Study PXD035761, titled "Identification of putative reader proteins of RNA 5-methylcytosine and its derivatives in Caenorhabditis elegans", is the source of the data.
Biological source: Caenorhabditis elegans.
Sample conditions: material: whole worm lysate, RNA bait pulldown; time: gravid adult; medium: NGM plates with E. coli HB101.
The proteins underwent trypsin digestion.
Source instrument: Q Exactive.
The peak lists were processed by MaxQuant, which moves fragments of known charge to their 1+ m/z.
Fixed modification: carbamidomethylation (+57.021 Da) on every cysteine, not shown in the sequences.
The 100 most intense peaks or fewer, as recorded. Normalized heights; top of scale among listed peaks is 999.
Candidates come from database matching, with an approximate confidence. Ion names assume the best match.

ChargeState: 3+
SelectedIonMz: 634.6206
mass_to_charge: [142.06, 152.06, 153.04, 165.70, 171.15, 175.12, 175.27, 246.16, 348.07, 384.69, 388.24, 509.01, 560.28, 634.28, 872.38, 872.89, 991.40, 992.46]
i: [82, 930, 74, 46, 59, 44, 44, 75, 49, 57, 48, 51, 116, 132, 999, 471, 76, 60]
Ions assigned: 175.12 is y1 +R; 388.24 is y3 +GR; 872.38 is b8
Putative IDs: {"ASVDGQQWDHSSESGRR": 0.60}
Precursor neutral mass: 1900.840 Da